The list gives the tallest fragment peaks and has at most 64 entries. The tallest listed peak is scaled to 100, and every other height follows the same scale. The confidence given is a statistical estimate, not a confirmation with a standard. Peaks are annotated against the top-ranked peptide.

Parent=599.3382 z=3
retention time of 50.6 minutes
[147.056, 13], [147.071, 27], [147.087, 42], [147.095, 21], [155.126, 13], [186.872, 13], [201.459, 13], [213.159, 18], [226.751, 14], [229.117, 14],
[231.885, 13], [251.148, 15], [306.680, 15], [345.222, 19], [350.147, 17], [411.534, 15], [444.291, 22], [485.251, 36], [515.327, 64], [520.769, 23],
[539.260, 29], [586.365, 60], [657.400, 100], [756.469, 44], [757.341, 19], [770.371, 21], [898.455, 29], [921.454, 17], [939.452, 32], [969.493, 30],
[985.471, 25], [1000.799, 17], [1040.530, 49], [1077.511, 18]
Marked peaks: 345.222 y3 | 444.291 y4 | 515.327 y5 | 586.365 y6 | 657.400 y7 | 756.469 y8 | 898.455 b9 | 969.493 b10 | 1040.530 b11
Sequences that fit:
#1 LGLTAQADQAAVAAAVAVR, probability 90%
Mods: none
Calculated mass: 1794.9952 Da
Error: -1.3 ppm
Backbone bonds with an ion: 8 of 18
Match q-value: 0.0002
Neutral mass: 1794.993 Da

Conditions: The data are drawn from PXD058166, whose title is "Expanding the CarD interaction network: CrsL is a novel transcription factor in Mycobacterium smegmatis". Derived from Mycolicibacterium smegmatis. Experimental condition: material: cells; genotype: wild type (untagged); time: stationary phase (24 h); medium: Middlebrook 7H9 with 0.2% glycerol and 0.05% Tween 80; extract: anti-FLAG immunoprecipitation eluate. Digestion of the proteins employed trypsin. The peptide ions were fragmented by HCD; the mass spectrometer was Orbitrap Fusion Lumos.